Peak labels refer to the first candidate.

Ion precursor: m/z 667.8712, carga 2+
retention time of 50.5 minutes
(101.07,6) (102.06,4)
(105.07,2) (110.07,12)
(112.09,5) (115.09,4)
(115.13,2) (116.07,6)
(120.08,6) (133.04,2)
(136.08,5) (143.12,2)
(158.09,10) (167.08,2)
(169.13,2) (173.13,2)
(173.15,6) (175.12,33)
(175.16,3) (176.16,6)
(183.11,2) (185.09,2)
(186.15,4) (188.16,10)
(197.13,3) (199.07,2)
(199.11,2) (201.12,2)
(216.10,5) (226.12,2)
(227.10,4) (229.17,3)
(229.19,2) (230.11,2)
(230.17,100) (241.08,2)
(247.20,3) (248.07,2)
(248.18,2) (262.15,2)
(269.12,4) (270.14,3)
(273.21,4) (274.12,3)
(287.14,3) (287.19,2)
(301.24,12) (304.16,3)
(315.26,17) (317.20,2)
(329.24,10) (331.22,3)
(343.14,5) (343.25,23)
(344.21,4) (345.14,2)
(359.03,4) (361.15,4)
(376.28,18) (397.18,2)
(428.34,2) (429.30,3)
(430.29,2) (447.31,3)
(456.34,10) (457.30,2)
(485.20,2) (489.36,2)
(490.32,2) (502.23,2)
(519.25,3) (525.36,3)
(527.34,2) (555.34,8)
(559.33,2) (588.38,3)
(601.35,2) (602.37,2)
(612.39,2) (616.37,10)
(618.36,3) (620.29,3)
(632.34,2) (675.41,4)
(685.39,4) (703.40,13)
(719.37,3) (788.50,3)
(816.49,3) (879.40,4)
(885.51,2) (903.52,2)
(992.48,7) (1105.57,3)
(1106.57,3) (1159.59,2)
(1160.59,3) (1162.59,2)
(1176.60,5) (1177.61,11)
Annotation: 175.12: y1 +R; 304.16: y2 +E; 519.25: y4 +SQ; 632.34: y5 +I; 719.37: y6 +S; 879.40: y7 +C(+57.02); 992.48: y8 +L; 343.25: b1 +(+229.16)-L; 456.34: b2 +L; 616.37: b3 +C(+57.02); 703.40: b4 +S; 816.49: b5 +I; 903.52: b6 +S; 158.09: y1-NH3; 287.14: y2-NH3; 502.23: y4-NH3; 685.39: b4-H2O; 885.51: b6-H2O; 315.26: a1; 428.34: a2; 588.38: a3; 675.41: a4; 343.14: LC(+57.02)S-H2O internal; 345.14: SQE internal; 361.15: LC(+57.02)S internal; 101.07: Imm-Q; 102.06: Imm-E; 112.09: Imm-R-NH3; 133.04: Imm-C(cam); 230.17: cleaved tag
Proposed sequence: (+229.16)-LLC(+57.02)SISQER
Confidence in the match: 0.99
Next best: none
Modifications: a TMT 6/10/11-plex tag on the N-terminus and carbamidomethylation on C3
Chemical formula: C53[13C]4H100N15[15N]O18S
Theoretical neutral mass: 1333.7227 Da
Precursor error: +3.9 ppm
Share of listed intensity explained: 53%
Cleavages seen: 8 of 8
Neutral mass: 1333.728 Da

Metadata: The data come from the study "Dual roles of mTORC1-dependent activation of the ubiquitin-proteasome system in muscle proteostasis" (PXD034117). organism=Mus musculus. The sample: material: skeletal muscle. Enzyme: trypsin. Recorded on Q Exactive HF.